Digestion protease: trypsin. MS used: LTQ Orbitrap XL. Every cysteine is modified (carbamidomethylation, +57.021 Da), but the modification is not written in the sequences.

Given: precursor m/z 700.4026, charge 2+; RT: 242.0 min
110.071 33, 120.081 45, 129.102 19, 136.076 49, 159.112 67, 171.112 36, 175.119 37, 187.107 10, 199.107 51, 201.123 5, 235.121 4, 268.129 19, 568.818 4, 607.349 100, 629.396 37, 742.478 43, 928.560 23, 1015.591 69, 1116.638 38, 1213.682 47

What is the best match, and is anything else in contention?
SVPTSWLELVIR - 0.99

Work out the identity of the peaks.
175.119 → y1
629.396 → y5
742.478 → y6
928.560 → y7
1015.591 → y8
1116.638 → y9
1213.682 → y10
607.349 → y10++
187.107 → b2
159.112 → a2
171.112 → internal-PT-CO
199.107 → internal-PT

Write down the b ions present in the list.
b2.

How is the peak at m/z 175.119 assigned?
Peak at m/z 175.119, assigned y1: the last residue (R), charge 1+.

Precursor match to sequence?
Theoretical m/z = 700.4008, thus error = +2.5 ppm.